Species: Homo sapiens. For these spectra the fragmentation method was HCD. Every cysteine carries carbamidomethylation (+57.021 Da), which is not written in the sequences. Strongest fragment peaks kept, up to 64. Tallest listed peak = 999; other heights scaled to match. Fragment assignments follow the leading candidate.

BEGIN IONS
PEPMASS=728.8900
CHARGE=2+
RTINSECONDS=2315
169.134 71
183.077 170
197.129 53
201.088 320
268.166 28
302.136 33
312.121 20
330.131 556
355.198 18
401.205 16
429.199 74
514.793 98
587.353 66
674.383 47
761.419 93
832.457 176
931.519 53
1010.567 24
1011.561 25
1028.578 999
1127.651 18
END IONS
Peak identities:
587.353 → y5
674.383 → y6 +S
761.419 → y7 +S
832.457 → y8 +A
931.519 → y9 +V
1028.578 → y10 +P
514.793 → y10++
1127.651 → y11 +V
201.088 → b2 +[Acetyl]-SA
330.131 → b3 +E
429.199 → b4 +V
1010.567 → y10-H2O
1011.561 → y10-NH3
183.077 → b2-H2O
312.121 → b3-H2O
302.136 → a3
401.205 → a4
169.134 → VP-CO internal
197.129 → VP internal
268.166 → PVA internal
355.198 → PVAS internal
Interpretation: [Acetyl]-SAEVPVASSPITTR
Confidence in the match: near certain, 99%
Modified residues: acetylation on the N-terminus | Elemental formula: C62H105N17O23 | Monoisotopic mass: 1455.7569 Da | Intensity explained: 100% | Source protein: Cell division cycle protein 20 homolog B (CDC20B, Q86Y33) | Residues: 63-76 | Protein's organism: Homo sapiens | Neutral mass: 1455.765 Da | Order taken from the database: S1-A2, P10-R14